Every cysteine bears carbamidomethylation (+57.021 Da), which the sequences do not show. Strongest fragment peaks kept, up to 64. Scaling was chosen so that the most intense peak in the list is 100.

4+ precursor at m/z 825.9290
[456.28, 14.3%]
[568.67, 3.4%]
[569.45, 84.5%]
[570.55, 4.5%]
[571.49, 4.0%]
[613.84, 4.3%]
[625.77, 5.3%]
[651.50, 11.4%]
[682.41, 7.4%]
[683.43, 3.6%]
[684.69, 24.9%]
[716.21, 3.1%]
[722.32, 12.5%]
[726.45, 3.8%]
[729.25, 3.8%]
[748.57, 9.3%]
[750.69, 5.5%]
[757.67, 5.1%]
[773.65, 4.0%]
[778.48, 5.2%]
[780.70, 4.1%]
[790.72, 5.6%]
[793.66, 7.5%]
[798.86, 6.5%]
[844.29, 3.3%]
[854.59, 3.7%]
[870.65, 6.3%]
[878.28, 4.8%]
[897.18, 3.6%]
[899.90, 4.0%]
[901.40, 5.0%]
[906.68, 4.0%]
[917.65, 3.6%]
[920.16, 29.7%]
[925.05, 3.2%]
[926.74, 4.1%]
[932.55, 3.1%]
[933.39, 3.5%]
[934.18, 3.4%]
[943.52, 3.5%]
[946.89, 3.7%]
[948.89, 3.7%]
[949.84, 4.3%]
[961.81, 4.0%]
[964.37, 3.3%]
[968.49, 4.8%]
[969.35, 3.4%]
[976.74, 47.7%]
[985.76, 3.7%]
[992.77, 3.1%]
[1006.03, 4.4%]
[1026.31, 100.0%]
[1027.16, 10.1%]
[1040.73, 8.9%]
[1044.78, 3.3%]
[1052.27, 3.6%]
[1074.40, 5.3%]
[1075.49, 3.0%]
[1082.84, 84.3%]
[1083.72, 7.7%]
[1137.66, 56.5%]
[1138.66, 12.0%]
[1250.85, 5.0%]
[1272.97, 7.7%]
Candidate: DRHDLIAGIDEFLDEVIVLPPGEWDPAIR
Estimated confidence: highly likely
Chemical formula: C150H230N38O46
Calculated mass: 3299.6826 Da
Mass error: +1.3 ppm
Bond coverage: 10 of 28
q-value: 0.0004
Order not shown by the fragments: D1-L13, D14-E15, G22-E23, W24-D25, P26-R29
Assigned peaks:
456.28: y4+
757.67: y6+
943.52: y8+
1040.73: y9+
1137.66: y10+
569.45: y10++
1250.85: y11+
748.57: b13++
870.65: b15++
920.16: b16++
976.74: b17++
651.50: b17+++
1026.31: b18++
684.69: b18+++
1082.84: b19++
722.32: b19+++
1272.97: b23++
1138.66: y10+ iso1

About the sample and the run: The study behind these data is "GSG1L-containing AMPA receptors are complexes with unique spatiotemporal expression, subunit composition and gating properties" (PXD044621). The biological source of the sample is Rattus norvegicus. Experimental condition: material: brain membranes; extract: affinity purified protein complexes, in-gel tryptic digest. Enzyme used for proteolysis: trypsin. Instrument for these spectra: LTQ Orbitrap Elite. MS2 resolution: low (0.5 m/z tolerance).